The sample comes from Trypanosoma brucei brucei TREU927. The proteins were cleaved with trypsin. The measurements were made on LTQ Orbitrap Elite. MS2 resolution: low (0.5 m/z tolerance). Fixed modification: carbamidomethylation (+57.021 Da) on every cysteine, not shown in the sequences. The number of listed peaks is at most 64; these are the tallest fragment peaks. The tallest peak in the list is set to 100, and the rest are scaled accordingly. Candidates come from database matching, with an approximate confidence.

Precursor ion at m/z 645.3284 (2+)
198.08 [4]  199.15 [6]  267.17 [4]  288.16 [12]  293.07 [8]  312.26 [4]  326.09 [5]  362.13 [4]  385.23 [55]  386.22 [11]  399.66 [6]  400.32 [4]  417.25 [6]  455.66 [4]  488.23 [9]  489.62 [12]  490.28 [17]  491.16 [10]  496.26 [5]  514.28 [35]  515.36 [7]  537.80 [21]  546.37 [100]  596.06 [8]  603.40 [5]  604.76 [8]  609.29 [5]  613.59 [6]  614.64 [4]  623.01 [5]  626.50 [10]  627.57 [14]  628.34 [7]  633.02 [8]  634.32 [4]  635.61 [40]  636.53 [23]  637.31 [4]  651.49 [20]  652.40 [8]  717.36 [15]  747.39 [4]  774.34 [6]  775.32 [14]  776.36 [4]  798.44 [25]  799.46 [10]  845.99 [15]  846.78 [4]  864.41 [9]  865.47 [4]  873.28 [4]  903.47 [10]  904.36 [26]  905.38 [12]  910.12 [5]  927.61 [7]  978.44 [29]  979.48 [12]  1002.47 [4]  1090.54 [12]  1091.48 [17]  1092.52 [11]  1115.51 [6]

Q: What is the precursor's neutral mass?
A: From (m/z − 1.00728) × 2 we get 1288.642 Da.

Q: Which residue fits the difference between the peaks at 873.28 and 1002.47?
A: Taking the difference yields 129.19, in agreement with glutamate (E), residue mass 129.04.

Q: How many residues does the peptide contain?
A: Number of residues: 11.

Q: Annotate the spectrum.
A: 199.15: b(2)+, 288.16: y(2)+, 312.26: b(3)+, 400.32: y(3)-NH3+, 417.25: y(3)+, 488.23: y(4)+, 489.62: y(8)++, 546.37: y(9)++, 603.40: y(5)+, 717.36: y(6)+, 774.34: a(7)+, 864.41: y(7)+, 865.47: y(7)+ isotope, 873.28: b(8)+, 978.44: y(8)+, 979.48: y(8)+ isotope, 1002.47: b(9)+, 1091.48: y(9)+, 1092.52: y(9)+ isotope, 1115.51: b(10)+

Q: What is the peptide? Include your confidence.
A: VVLNM[+15.9949]NDAEIR (very strong, 99%)

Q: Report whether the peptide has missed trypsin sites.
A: Zero missed sites.